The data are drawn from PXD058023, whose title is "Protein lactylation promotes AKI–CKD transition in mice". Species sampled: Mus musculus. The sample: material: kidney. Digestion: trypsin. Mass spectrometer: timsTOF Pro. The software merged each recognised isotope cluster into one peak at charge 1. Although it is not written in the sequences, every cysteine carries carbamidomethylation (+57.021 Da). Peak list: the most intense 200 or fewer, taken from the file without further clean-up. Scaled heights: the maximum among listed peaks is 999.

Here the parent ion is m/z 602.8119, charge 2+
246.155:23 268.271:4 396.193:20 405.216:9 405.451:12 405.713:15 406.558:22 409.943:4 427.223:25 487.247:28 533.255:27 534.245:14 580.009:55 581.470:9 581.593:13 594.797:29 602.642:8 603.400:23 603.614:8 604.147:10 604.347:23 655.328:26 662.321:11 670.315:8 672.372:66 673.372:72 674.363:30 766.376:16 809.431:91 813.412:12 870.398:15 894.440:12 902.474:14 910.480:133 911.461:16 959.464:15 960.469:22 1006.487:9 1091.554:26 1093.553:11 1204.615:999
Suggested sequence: FFTHPK[hydroxyisobutyryl]DAR - leaning, 80% or other - doubtful, 20%
Measured neutral mass: 1203.609 Da
Interpreted peaks: 246.155 is y2, 672.372 is y5, 809.431 is y6, 405.216 is y6++, 910.480 is y7, 396.193 is b3, 533.255 is b4, 959.464 is b7, 1204.615 is precursor, 427.223 is int(PK[hydroxyisobutyryl]D)